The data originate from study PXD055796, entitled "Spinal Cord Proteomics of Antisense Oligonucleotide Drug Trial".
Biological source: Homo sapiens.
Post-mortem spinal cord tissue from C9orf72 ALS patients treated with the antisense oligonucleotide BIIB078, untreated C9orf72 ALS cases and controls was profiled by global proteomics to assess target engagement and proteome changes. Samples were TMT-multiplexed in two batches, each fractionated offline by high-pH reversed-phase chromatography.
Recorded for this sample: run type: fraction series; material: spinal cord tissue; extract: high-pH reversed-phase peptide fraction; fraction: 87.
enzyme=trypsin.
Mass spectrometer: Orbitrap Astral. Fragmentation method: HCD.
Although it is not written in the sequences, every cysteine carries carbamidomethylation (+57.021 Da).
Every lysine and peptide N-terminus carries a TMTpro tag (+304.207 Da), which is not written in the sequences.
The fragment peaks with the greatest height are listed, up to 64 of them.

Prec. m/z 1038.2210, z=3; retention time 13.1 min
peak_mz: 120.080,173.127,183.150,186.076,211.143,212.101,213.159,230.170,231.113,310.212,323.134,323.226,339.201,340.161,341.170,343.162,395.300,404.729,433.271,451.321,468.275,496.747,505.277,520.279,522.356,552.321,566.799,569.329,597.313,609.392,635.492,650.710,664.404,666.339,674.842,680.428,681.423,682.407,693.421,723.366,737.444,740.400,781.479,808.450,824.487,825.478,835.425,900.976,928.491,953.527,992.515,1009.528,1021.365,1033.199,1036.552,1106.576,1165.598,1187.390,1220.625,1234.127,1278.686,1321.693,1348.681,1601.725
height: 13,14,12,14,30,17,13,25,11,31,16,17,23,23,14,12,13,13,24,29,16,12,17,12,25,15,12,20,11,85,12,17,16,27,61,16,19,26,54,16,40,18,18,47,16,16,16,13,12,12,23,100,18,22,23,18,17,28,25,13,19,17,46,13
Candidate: QFIDSNPNQPLVILEM[Oxidation]ESGASAK (confidence 99%)
Formula: C124[13C]14H224N30[15N]4O44S | Explained intensity: 48% | Bonds covered: 14 of 22 | Protein: Alanine--tRNA ligase, cytoplasmic (AARS1, P49588) | Residues: 847-869 | Species: Homo sapiens | Neutral mass: 3111.641 Da | Order taken from the database: F2-I3, S5-N6, P10-M16
Peaks accounted for: 120.080 imm F | 310.212 int PLV | 339.201 int QPL | 340.161 int PNQ | 433.271 b1 | 451.321 y1 | 522.356 y2 | 609.392 y3 | 680.428 y4 | 693.421 b3 | 737.444 y5 | 808.450 b4 | 824.487 y6 | 953.527 y7 | 992.515 b6-NH3 | 1009.528 b6 | 1106.576 b7 | 1165.598 y9-CH4SO | 1220.625 b8 | 1278.686 y10-CH4SO | 1348.681 b9